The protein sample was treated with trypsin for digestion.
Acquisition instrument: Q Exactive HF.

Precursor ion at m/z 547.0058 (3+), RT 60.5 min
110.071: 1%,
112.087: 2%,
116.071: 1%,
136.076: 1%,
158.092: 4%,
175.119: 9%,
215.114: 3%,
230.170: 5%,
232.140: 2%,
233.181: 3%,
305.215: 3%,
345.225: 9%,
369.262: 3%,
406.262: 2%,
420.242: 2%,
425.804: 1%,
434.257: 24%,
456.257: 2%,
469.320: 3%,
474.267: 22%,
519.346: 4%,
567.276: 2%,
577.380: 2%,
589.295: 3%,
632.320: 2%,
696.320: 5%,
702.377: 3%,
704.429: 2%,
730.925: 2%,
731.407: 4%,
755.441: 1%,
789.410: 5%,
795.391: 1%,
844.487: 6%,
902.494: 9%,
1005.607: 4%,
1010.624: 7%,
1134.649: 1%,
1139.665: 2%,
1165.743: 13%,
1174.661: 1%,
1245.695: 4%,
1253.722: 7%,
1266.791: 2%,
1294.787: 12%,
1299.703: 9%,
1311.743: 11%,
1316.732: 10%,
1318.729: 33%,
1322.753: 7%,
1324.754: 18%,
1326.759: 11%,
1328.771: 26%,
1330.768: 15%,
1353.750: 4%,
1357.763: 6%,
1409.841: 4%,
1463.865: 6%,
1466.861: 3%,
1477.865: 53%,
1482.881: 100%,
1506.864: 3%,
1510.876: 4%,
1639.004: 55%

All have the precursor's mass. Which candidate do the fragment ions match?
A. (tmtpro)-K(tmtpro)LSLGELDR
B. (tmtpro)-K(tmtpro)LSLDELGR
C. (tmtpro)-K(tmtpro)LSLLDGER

Result: B, (tmtpro)-K(tmtpro)LSLDELGR. b and y ions matched in the spectrum: 8 for A, 13 for B and 8 for C.

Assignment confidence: firm
Annotation: imm. R-NH3 (112.087); y(1)-NH3 (158.092); y(1) (175.119); y(2)-NH3 (215.114); y(2) (232.140); intact tag (305.215); y(3) (345.225); b(1) 2+ (369.262); b(2) 2+ (425.804); y(4)-H2O (456.257); b(3) 2+ (469.320); y(4) (474.267); y(5) (589.295); y(6) (702.377); y(7) (789.410); y(8) (902.494); b(5) (1165.743); a(6) (1266.791); b(6) (1294.787); p (1639.004)